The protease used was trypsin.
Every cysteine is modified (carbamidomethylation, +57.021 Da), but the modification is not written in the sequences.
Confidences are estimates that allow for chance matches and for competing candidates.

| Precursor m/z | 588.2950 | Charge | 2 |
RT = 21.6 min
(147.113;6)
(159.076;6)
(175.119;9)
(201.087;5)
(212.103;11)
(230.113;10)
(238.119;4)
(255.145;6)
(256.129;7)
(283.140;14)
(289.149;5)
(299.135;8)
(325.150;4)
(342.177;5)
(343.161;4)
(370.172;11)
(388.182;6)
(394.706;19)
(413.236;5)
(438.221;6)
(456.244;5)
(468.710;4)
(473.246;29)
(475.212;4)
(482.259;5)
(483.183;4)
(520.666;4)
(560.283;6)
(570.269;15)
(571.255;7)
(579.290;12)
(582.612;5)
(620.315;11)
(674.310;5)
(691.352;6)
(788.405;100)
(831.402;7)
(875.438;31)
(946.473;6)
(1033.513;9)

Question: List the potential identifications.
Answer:
#1 AASASPAFPSGGR, probability 0.99

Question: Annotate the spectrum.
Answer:
159.076: internal-AS
175.119: y1
212.103: b3-H2O
230.113: b3
238.119: internal-ASP-H2O
256.129: internal-ASP
283.140: b4-H2O
299.135: internal-PSGG
343.161: internal-SASP
370.172: b5-H2O
388.182: b5
394.706: y8++
438.221: y9++
473.246: y5
579.290: parent-H2O++
620.315: y6
691.352: y7
788.405: y8
875.438: y9
946.473: y10
1033.513: y11

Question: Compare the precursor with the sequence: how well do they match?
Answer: The deviation from the calculated m/z of 588.2938 is +2.0 ppm.

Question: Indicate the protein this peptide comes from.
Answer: RNA polymerase-associated protein RTF1 (RTF1, S8FA68), residues 650 to 662.